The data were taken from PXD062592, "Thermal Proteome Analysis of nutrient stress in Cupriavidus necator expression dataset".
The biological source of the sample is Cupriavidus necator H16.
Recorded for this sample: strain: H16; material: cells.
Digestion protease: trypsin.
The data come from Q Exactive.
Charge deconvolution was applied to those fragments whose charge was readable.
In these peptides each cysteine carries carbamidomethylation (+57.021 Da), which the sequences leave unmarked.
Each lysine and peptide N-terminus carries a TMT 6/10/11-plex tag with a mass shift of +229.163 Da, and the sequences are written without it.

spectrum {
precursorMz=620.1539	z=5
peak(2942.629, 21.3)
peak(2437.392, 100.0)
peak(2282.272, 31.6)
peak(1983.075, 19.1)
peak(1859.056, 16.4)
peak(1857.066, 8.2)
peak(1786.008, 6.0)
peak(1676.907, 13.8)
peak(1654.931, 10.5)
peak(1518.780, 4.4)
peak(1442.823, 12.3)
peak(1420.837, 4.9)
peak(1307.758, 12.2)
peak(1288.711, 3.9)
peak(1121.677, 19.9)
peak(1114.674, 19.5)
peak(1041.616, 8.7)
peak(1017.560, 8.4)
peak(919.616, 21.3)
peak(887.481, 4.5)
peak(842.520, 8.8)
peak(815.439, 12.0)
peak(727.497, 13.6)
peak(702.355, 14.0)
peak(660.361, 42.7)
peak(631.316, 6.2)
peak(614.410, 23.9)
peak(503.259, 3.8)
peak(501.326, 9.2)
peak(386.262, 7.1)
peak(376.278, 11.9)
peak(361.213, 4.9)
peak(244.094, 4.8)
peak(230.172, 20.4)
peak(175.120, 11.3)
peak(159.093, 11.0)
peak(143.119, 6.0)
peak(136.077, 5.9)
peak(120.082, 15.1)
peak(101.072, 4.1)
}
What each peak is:
* 2437.39 = y15
* 660.36 = b4
* 919.62 = y3
* 230.17 = cleaved tag
* 1121.68 = y5
* 1114.67 = b6
* 1983.08 = y13
* 1676.91 = b12
* 1307.76 = y6
* 376.28 = y1
* 159.09 = Imm-W
* 361.21 = b1
* 1420.84 = y7
Possible identities: {"MLADPKPASLGDIWSDWKK with a sodium ion in place of a proton (+21.982 Da); the site is not settled": 0.40, "anything else": 0.60}